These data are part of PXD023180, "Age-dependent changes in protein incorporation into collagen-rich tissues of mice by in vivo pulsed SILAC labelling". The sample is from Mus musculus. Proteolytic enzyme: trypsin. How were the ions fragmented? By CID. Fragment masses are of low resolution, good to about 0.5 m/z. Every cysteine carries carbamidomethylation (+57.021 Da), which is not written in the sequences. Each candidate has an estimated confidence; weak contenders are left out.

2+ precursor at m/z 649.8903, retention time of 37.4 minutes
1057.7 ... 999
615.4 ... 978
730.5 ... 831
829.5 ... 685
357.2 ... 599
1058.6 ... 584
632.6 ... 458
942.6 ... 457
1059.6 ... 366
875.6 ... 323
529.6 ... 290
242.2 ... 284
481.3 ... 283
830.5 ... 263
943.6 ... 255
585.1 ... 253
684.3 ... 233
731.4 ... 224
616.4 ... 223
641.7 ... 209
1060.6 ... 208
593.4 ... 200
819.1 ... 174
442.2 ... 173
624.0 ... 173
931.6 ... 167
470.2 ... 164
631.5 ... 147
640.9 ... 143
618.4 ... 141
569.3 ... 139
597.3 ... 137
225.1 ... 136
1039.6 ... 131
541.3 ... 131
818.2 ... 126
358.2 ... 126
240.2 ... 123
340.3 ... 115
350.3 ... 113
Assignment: LQDLVDK[Label:13C(6)]LQSK[Label:13C(6)] (prob. 0.99)
Mods: a heavy SILAC label on K7 and a heavy SILAC label on K11; Calculated monoisotopic mass: 1297.7644 Da; Cleavages seen: 9 of 10; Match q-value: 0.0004; Taxon: Mus musculus; Precursor neutral mass: 1297.766 Da
Ion assignments:
- 240.2: y2
- 481.3: y4
- 615.4: y5
- 730.5: y6
- 829.5: y7
- 942.6: y8
- 1057.7: y9
- 529.6: y9++
- 593.4: y10++
- 242.2: b2
- 357.2: b3
- 470.2: b4
- 569.3: b5
- 684.3: b6
- 931.6: b8
- 350.3: y3-H2O
- 1039.6: y9-H2O
- 225.1: b2-NH3
- 340.3: b3-NH3
- 442.2: a4
- 541.3: a5
- 640.9: precursor-H2O++
- 358.2: b3 M+1
- 616.4: y5 M+1
- 731.4: y6 M+1
- 830.5: y7 M+1
- 943.6: y8 M+1
- 1058.6: y9 M+1